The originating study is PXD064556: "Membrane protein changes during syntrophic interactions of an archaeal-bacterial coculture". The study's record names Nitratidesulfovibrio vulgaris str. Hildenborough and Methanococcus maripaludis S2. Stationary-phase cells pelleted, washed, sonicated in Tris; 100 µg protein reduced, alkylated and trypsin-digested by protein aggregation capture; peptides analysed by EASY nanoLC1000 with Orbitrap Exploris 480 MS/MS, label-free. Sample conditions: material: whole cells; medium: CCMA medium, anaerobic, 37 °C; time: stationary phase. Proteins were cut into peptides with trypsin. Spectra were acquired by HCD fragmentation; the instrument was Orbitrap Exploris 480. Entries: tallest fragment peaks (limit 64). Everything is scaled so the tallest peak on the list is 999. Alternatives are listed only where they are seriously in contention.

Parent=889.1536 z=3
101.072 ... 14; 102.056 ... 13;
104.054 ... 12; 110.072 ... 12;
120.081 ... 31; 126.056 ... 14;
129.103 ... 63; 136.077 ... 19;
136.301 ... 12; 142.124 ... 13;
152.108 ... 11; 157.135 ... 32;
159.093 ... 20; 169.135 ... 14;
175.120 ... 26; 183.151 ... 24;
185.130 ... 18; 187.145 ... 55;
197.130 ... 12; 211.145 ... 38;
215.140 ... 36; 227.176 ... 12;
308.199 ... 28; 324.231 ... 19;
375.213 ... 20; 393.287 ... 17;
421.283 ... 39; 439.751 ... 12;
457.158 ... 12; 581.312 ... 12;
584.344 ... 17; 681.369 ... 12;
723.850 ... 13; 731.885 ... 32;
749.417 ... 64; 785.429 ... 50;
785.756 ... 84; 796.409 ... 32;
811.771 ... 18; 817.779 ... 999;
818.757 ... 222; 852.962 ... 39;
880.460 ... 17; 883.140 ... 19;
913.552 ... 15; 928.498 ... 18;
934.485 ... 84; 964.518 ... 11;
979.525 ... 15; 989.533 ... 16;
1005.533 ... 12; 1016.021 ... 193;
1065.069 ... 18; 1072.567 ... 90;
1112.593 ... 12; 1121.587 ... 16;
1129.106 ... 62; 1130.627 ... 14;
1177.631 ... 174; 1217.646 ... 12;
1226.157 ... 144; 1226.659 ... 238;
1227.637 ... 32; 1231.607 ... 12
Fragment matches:
* 175.120 = y1
* 439.751 = y7^2
* 581.312 = y10^2
* 681.369 = y12^2
* 731.885 = y13^2
* 796.409 = y14^2
* 852.962 = y15^2
* 934.485 = y16^2
* 1016.021 = y17^2
* 1129.106 = y19^2
* 1177.631 = y20^2
* 1226.157 = y21^2
* 817.779 = y21^3
* 215.140 = b2
* 1072.567 = b19^2
* 989.533 = y8-H2O
* 1231.607 = y11-NH3
* 1217.646 = y21-NH3^2
* 197.130 = b2-H2O
* 187.145 = a2
* 883.140 = precursor-H2O^3
* 308.199 = int PPL
* 324.231 = int PLI
* 421.283 = int PPLI
* 584.344 = int PPLIY
* 102.056 = Imm-E
* 120.081 = Imm-F
* 136.077 = Imm-Y
* 1226.659 = y21^2 iso1
Peptide: LTPPLIYYLETLSGPEREAFISR
Confidence: 0.99
Alternatives: none
PTMs: none
Share of listed intensity explained: 72%
Bonds covered: 13 of 22
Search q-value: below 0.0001
Source protein: Octaprenyl-diphosphate synthase (ispB, Q726C0)
Residues: 233-255
Measured neutral mass: 2664.439 Da
Order not fixed by the main ion series: L1-T2, L12-S13, G14-E16, R17-A19, F20-S22